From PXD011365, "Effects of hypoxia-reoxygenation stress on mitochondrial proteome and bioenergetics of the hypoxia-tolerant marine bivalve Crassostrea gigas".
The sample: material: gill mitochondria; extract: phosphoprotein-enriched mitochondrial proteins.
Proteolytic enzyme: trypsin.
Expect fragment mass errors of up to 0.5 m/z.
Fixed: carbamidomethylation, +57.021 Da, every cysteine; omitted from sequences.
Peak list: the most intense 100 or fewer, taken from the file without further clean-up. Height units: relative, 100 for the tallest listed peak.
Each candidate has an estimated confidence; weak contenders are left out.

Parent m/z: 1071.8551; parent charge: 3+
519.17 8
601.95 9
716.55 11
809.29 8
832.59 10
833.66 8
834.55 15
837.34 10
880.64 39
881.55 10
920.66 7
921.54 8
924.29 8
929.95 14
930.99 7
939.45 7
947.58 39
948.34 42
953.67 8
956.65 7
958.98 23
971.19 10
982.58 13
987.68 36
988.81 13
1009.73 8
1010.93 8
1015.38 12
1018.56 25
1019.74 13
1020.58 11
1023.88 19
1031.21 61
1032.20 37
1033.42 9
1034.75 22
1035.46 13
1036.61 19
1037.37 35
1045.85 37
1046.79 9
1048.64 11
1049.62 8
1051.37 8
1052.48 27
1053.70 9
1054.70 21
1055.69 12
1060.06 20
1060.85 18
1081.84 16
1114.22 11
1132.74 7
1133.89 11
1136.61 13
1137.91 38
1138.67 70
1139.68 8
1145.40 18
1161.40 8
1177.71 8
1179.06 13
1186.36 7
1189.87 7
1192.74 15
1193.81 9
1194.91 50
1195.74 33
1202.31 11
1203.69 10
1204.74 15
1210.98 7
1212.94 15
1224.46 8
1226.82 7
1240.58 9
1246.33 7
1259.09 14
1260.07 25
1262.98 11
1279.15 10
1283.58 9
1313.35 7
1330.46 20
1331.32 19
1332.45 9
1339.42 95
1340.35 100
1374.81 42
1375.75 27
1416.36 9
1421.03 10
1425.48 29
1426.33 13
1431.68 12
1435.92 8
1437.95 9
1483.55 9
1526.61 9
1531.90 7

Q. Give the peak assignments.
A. 832.59 (y7) | 947.58 (y8) | 1018.56 (y9) | 601.95 (y11++) | 1431.68 (y13) | 716.55 (y13++) | 837.34 (y15++) | 880.64 (y16++) | 929.95 (y17++) | 987.68 (y18++) | 1031.21 (y19++) | 1081.84 (y20++) | 1137.91 (y21++) | 1194.91 (y22++) | 1259.09 (y23++) | 1339.42 (y24++) | 1374.81 (y25++) | 1425.48 (y26++) | 939.45 (b8) | 1052.48 (b9) | 1240.58 (b11) | 519.17 (b5-H2O) | 809.29 (b7-NH3) | 1035.46 (b9-NH3) | 1019.74 (y9 13C)

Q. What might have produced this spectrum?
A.
#1 YSNTACELLTSDVSQINDALADSEELVKK	0.99

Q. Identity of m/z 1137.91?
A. m/z 1137.91 is assigned as y21++, that is, the last 21 residues (LTSDVSQINDALADSEELVKK), charge 2+.

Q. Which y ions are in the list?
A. y7, y8, y9, y11, y13, y15, y16, y17, y18, y19, y20, y21, y22, y23, y24, y25 and y26.